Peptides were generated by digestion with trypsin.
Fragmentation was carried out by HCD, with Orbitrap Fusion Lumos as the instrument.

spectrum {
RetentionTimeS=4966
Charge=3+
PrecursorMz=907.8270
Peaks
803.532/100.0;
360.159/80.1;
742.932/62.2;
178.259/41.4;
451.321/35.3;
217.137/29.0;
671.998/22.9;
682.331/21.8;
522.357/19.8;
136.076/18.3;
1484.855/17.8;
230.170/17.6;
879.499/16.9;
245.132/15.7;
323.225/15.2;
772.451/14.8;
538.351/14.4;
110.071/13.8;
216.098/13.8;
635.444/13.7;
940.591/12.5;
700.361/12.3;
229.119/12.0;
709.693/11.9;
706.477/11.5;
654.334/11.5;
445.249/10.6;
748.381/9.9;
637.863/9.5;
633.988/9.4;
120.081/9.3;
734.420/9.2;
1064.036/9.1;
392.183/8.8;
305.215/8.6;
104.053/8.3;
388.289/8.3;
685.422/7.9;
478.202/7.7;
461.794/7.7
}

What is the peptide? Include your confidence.
MLDLYSQISSVPIGYNHPALAK(tmtpro), secure

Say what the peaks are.
451.321 → y1 +K(tmtpro)
522.357 → y2 +A
635.444 → y3 +L
706.477 → y4 +A
803.532 → y5 +P
940.591 → y6 +H
637.863 → y9++ +GYN
1484.855 → y11 +PI
742.932 → y11++
879.499 → y14++ +SSV
245.132 → b2 +ML
360.159 → b3 +D
734.420 → y11-NH3++
217.137 → a2
216.098 → int SQ
229.119 → int LD
392.183 → int DLY
682.331 → int PIGYNH
104.053 → immonium M
110.071 → immonium H
136.076 → immonium Y
305.215 → whole tag

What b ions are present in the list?
b2 and b3.